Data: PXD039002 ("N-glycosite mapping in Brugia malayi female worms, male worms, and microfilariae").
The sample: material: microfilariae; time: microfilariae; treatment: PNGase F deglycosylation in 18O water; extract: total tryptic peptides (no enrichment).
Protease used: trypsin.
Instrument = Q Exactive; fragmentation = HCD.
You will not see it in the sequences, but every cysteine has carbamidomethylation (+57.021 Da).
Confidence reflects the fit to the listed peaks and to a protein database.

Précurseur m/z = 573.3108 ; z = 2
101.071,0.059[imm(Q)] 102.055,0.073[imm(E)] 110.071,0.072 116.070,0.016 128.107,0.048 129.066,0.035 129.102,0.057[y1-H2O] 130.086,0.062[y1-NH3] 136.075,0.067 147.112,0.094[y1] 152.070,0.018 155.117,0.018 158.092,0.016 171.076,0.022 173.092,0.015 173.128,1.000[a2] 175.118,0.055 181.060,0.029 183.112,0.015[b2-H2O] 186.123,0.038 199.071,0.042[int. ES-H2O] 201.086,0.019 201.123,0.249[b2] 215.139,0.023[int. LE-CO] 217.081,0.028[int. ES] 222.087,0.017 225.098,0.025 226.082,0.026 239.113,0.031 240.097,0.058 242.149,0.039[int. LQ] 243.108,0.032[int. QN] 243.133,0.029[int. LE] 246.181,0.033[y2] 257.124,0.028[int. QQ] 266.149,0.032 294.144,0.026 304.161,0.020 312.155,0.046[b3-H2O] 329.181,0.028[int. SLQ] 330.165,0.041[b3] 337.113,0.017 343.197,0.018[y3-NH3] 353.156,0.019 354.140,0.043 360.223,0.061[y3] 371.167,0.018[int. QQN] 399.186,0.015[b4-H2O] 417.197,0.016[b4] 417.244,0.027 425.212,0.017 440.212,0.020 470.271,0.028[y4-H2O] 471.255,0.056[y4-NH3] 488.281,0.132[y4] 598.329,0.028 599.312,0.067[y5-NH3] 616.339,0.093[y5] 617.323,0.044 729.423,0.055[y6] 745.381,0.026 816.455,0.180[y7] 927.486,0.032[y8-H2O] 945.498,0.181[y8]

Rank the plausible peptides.
SLESLQQNVK
Conf.: 99%